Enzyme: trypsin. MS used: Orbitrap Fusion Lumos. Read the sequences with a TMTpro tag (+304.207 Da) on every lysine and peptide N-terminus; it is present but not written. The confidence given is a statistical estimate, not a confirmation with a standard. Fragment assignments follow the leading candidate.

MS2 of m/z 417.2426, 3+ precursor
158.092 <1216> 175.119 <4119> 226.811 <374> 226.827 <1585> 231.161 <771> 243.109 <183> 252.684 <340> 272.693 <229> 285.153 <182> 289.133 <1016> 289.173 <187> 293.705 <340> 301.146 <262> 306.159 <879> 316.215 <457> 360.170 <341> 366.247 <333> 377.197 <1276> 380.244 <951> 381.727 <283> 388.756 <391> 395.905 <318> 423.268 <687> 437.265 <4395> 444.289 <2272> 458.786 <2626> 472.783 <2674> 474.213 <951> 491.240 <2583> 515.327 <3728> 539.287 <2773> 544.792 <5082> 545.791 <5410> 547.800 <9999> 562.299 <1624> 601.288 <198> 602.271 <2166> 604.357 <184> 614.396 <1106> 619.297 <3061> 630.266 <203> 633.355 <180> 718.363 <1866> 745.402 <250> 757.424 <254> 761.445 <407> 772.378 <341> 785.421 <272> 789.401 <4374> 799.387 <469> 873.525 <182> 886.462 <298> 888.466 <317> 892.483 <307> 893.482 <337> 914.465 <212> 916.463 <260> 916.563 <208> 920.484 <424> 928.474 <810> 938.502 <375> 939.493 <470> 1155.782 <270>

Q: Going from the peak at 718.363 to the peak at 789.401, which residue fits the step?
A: Subtraction gives 71.038, which matches the residue mass of alanine (A) (71.037).

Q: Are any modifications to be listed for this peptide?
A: No, none to report.

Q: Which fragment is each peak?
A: {"175.12": "y1", "306.16": "y2", "377.20": "y3", "491.24": "y4", "619.30": "y5", "718.36": "y6", "789.40": "y7", "231.16": "b1++", "316.22": "b3++", "380.24": "b4++", "873.53": "b5", "437.27": "b5++", "472.78": "b6++", "158.09": "y1-NH3", "289.13": "y2-NH3", "360.17": "y3-NH3", "474.21": "y4-NH3", "602.27": "y5-NH3", "772.38": "y7-NH3", "515.33": "b2-NH3", "614.40": "b3-NH3", "243.11": "int(QN)"}

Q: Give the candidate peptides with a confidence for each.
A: RAVQNAMR
Match probability: 0.99
Could also be: nothing close

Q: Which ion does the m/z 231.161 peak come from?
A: What appears at m/z 231.161 is b1++, namely the first residue (R), charge 2+.

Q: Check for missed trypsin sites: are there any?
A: 1, after R1.

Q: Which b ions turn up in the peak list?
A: b1, b3, b4, b5 and b6.

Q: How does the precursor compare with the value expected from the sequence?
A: The calculated value is m/z 417.2421, and the resulting error is +1.1 ppm.